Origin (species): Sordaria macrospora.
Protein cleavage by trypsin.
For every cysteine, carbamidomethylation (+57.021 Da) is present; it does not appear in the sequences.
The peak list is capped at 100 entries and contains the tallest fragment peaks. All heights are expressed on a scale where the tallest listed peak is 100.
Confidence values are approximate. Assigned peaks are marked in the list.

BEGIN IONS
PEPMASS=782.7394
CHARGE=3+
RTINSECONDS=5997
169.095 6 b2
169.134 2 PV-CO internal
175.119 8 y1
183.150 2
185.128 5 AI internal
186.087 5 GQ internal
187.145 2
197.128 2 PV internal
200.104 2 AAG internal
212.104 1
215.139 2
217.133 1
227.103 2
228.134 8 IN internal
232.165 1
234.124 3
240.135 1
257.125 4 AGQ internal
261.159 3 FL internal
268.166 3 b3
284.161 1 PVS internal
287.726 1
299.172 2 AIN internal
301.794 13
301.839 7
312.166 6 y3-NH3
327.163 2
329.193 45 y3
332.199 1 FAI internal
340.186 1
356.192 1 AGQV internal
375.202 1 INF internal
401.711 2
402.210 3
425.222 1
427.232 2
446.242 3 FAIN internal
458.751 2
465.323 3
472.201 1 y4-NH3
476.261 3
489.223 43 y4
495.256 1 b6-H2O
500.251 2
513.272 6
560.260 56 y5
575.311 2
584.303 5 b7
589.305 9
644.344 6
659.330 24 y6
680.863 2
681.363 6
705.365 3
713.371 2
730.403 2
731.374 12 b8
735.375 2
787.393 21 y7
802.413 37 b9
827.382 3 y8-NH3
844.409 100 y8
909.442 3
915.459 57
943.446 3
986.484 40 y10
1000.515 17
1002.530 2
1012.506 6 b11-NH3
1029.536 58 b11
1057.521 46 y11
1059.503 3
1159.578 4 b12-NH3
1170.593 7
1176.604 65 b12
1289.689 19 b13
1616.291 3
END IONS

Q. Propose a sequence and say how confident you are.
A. APVSSAAFAINFLAAAGQVACPGR, probability 99%

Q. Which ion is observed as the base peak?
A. The signal at m/z 844.409 corresponds to y8, namely the last 8 residues (GQVACPGR), charge 1+.

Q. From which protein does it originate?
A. Uncharacterized protein (SMACR_12863, A0A8S8ZQX2), residues 96 to 119.

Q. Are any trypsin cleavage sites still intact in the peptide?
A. Count: 0.